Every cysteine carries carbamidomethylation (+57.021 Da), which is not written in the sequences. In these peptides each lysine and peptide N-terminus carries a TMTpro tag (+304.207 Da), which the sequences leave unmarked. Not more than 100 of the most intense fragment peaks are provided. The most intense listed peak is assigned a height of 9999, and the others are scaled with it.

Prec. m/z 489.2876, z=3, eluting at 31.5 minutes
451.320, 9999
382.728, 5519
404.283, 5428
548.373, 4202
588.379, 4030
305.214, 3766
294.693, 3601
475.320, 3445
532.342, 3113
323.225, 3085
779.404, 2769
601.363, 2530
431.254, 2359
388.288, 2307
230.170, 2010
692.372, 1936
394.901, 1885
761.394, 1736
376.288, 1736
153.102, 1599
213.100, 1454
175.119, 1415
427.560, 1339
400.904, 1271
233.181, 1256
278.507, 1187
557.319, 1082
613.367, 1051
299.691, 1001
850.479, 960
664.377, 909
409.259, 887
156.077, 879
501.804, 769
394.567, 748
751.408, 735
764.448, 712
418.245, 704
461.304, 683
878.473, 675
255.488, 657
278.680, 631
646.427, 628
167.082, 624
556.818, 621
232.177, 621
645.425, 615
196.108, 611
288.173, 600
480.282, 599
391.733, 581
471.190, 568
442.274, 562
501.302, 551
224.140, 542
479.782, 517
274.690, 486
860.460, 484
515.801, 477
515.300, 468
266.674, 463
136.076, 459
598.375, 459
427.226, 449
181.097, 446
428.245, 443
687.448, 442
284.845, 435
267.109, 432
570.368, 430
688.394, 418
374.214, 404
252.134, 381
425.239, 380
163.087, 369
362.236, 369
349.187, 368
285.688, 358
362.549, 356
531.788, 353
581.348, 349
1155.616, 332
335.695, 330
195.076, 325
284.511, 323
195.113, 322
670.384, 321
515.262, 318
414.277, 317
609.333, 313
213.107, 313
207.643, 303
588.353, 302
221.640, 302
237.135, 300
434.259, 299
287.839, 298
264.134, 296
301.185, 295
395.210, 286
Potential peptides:
  VAGCSVHK (confidence 0.99)
Modifications: only the fixed ones
Formula: C51[13C]14H110N14[15N]4O17S
Precursor mass error: +2.8 ppm
Explained intensity: 41%
Bonds covered: 7 of 7
Precursor neutral mass: 1464.841 Da
Fragment annotation: y2²⁺ (294.69), tag ion (305.21), a1 (376.29), b1 (404.28), y1 (451.32), b2 (475.32), y7²⁺ (531.79), b3 (532.34), y2-H2O (570.37), y2 (588.38), a4 (664.38), y3 (687.45), b4 (692.37), a5 (751.41), b5-H2O (761.39), b5 (779.40), a6 (850.48), b6-H2O (860.46), b6 (878.47)

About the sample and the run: The origin of the sample is Mus musculus. Conditions of this sample: run type: fraction series; material: leukemia cells from xenograft; health: CRLF2-rearranged Ph-like B-cell acute lymphoblastic leukemia; treatment: ruxolitinib in vivo; extract: TiO2 phosphopeptide enrichment; mixed channels: ruxolitinib 0, 3, 7, 28, 56 days in two xenograft models; fraction: 16. Protease: trypsin. The instrument in this experiment was Q Exactive HF; ions were fragmented by HCD.